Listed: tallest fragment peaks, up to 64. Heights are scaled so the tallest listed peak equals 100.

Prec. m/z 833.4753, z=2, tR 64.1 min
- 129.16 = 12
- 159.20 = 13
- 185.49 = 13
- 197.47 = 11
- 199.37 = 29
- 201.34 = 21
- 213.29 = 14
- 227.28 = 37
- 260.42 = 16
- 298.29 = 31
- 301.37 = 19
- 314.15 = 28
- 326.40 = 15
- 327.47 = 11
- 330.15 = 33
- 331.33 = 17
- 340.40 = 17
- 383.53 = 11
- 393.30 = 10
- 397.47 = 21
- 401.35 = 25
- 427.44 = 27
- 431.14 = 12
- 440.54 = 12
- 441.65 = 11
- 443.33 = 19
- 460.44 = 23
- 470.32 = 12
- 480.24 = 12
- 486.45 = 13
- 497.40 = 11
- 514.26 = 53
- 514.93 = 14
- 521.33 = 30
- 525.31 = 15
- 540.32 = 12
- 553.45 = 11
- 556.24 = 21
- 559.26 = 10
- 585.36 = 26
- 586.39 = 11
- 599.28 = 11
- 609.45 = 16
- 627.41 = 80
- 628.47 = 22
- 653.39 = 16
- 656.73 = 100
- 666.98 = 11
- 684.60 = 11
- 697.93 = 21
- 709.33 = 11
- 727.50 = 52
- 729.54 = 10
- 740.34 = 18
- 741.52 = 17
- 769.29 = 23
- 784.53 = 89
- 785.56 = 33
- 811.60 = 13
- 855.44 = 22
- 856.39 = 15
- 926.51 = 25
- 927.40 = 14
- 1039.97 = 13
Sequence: IIAEEAIAAGAPVEALK
Conf.: very strong
Could also be: none in contention
Error: +0.7 ppm; Explained intensity: 52%; Backbone bonds with an ion: 12 of 16; Protein match: Guanylate cyclase soluble subunit alpha-1 (Gucy1a1, Q9ERL9); Protein positions: 117-133; Stretches of unproven order: E5-A6, E14-A15, L16-K17
Annotated peaks: 656.73 [y(6)]; 784.53 [y(8)]; 627.41 [b(6)]; 727.50 [y(7)]; 227.28 [b(2)]; 785.56 [y(8) iso1]; 298.29 [b(3)]; 199.37 [a(2)]; 427.44 [b(4)]; 926.51 [y(10)]; 460.44 [y(4)]; 855.44 [y(9)]; 628.47 [b(6) iso1]; 556.24 [b(5) or y(12)(2+)]; 443.33 [y(4)-NH3]; 740.34 [b(7)]; 609.45 [b(6)-H2O]; 260.42 [y(2)]; 856.39 [y(9) iso1]; 927.40 [y(10) iso1]; 811.60 [b(8)]; 129.16 [y(1)-H2O]; 559.26 [y(5)]

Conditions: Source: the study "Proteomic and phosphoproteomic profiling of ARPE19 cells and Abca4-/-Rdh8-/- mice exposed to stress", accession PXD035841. Species listed for the study: Homo sapiens and Mus musculus. Conditions of this sample: genotype: Abca4-/-Rdh8-/- double knockout; material: retina. Protease used: trypsin. Tandem mass spectra were obtained on Orbitrap Fusion Lumos by means of HCD fragmentation. Fragment m/z values are accurate only to about 0.5.